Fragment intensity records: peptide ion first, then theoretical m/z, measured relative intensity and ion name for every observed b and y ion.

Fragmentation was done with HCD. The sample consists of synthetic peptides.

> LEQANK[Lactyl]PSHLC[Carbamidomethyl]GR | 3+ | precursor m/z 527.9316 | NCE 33
243.134   999 b2,
175.119   843 y1,
232.140   388 y2,
371.193   215 b3,
704.338   82 b12++

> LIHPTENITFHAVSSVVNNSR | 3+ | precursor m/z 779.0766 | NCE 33
986.498   999 y18++,
364.234   818 b3,
862.438   804 y8,
1032.543   710 y10,
961.506   672 y9,
1169.602   332 y11,
775.406   308 y7,
1417.718   267 y13,
175.119   232 y1,
1316.671   180 y12,
1166.620   175 b10,
589.305   173 y5,
937.971   138 y17++,
687.862   133 b12++,
652.343   127 b11++,
688.374   125 y6,
585.305   106 y11++,
490.237   101 y4,
822.926   100 y15++,
1055.027   77 y19++,
887.448   73 y16++,
709.363   68 y13++,
918.504   62 b8

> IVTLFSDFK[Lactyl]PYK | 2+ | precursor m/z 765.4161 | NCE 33
407.229   999 y3,
1103.541   728 y8,
956.472   477 y7,
213.160   444 b2,
1317.672   411 y10,
314.207   330 b3,
754.413   185 y5,
1216.625   177 y9,
607.345   163 y4,
147.113   156 y1,
869.440   146 y6,
310.176   92 y2,
552.274   45 y8++,
923.487   36 b8

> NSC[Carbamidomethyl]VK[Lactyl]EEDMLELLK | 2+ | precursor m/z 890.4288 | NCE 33
1319.676   999 y10,
1119.560   802 y9,
990.518   515 y8,
147.113   382 y1,
373.281   317 y3,
1418.745   309 y11,
202.082   307 b2,
502.324   290 y4,
260.197   236 y2,
861.475   228 y7,
615.408   185 y5,
746.448   122 y6,
517.708   111 b8++

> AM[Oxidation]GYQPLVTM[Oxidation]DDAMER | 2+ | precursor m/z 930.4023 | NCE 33
1293.581   999 y11,
276.101   495 b3,
219.080   477 b2,
984.376   407 y8,
506.239   323 y4,
175.119   283 y1,
621.266   250 y5,
1083.445   223 y9,
439.165   191 b4,
567.223   161 b5,
736.293   118 y6,
883.328   100 y7,
1421.640   97 y12,
647.294   97 y11++,
1196.529   71 y10,
304.162   67 y2,
777.360   47 b7,
1641.725   47 y14,
435.202   34 y3,
876.428   33 b8

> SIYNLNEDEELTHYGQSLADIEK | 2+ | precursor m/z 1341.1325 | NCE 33
201.123   999 b2,
960.500   747 y9,
1260.622   706 y11,
504.266   607 y4,
1123.563   603 y10,
575.304   584 y5,
276.155   455 y2,
478.230   414 b4,
775.420   396 y7,
1361.670   391 y12,
389.239   357 y3,
147.113   345 y1,
364.187   329 b3,
591.314   292 b5

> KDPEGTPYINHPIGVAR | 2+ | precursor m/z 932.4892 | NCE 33
1236.685   999 y11,
612.383   435 y6,
810.928   306 y15++,
863.485   289 y8,
749.442   211 y7,
1394.754   193 y13,
618.846   181 y11++,
175.119   160 y1,
244.129   131 b2,
628.294   113 b6,
976.569   103 y9,
1139.632   84 y10,
402.246   83 y4,
1620.849   82 y15,
1523.797   76 y14,
1337.732   70 y12,
341.182   66 b3,
697.881   40 y13++,
470.225   38 b4,
246.156   37 y2,
868.442   34 y16++

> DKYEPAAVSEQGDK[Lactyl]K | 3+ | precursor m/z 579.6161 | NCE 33
863.411   999 y7,
775.362   989 b7,
347.229   882 y2,
519.277   669 y4,
776.378   621 y6,
704.325   422 b6,
647.336   395 y5,
536.235   338 b4,
244.129   277 b2,
874.430   179 b8,
147.113   144 y1,
962.479   134 y8,
462.256   122 y3,
388.185   104 b7++,
747.360   90 y13++,
317.148   87 b5++,
1033.516   83 y9,
352.666   71 b6++,
407.193   60 b3,
481.235   53 b9++,
481.743   45 y8++,
961.463   43 b9,
388.693   39 y6++,
437.719   38 b8++,
633.288   34 b5,
1104.553   31 y10,
324.172   30 y5++,
432.209   21 y7++,
601.307   20 y11++

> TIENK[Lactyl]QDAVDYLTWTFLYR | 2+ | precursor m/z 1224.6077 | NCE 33
1377.684   999 y10,
1262.657   761 y9,
986.509   654 y7,
1662.816   550 y13,
1547.789   518 y12,
699.382   491 y5,
1476.752   468 y11,
885.462   468 y6,
175.119   409 y1,
1099.594   400 y8,
598.335   320 y4,
215.139   316 b2,
658.341   279 b5,
1790.875   275 y14,
338.182   268 y2,
451.266   239 y3,
458.225   128 b4,
344.182   102 b3

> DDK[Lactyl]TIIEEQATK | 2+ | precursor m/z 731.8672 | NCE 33
658.814   999 b11++,
818.425   383 y7,
431.177   256 b3,
1032.557   248 y9,
931.509   224 y8,
705.341   193 y6,
576.299   113 y5,
147.113   86 y1,
319.198   77 y3,
532.225   75 b4,
447.256   60 y4,
248.160   49 y2,
231.061   23 b2,
1316.622   19 b11

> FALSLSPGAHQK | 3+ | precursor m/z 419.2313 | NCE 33
637.342   999 y6,
319.174   521 y6++,
724.374   465 y7,
219.113   455 b2,
540.289   409 y5,
412.230   291 y3,
924.490   186 y9,
362.690   125 y7++,
837.458   117 y8,
275.171   110 y2,
483.267   100 y4,
419.229   99 b4,
419.233   99 y8++,
147.113   98 y1,
332.197   44 b3,
462.749   27 y9++

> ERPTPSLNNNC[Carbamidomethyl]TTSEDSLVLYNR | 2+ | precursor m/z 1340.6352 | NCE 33
864.494   999 y7,
175.119   362 y1,
565.309   210 y4,
286.151   204 b2,
1816.777   180 b16,
979.521   133 y8,
452.225   112 y3,
1195.595   84 y10,
289.162   81 y2,
777.462   76 y6,
664.378   74 y5,
781.420   72 b7,
484.251   57 b4,
1296.643   52 y11,
1108.563   49 y9,
1283.580   40 b11

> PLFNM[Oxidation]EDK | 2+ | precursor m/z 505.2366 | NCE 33
799.329   999 y6,
147.113   859 y1,
211.144   564 b2,
912.413   560 y7,
652.261   250 y5,
262.140   205 y2,
538.218   108 y4,
391.182   71 y3,
358.213   57 b3,
472.255   42 b4,
863.360   35 b7